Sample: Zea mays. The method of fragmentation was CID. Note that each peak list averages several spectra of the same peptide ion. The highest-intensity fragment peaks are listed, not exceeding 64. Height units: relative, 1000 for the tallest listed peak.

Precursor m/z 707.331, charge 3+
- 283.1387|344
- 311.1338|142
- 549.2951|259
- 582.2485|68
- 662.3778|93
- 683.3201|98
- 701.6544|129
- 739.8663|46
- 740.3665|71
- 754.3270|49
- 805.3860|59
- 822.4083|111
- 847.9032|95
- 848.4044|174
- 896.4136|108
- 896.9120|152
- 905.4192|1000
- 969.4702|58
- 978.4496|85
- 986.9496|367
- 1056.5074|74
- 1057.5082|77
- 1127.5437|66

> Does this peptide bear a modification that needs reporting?
Reportable modification: yes; deamidation on N3 and carbamidomethylation on C12.

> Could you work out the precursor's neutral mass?
The calculation (m/z − 1.00728) × 3 returns 2118.971 Da.

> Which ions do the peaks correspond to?
y5 = 549.2951, y6 +L = 662.3778, y7 +C[+57.0215] = 822.4083, y8 +F = 969.4702, y9 +S = 1056.5074, y10 +A = 1127.5437, y12^2+ +HT = 683.3201, y13^2+ +I = 739.8663, y15^2+ +SE = 847.9032, y16^2+ +N[+0.9840] = 905.4192, y17^2+ +Y = 986.9496, b2 +FY = 311.1338, y7-NH3 = 805.3860, y16-H2O^2+ = 896.4136, y16-NH3^2+ = 896.9120, a2 = 283.1387, prec-NH3^3+ = 701.6544, y13^2+ iso1 = 740.3665, y15^2+ iso1 = 848.4044, y9 iso1 = 1057.5082

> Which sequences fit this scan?
FYN[+0.9840]SEIHTASFC[+57.0215]LPSFAK
Assignment confidence: very strong, 99%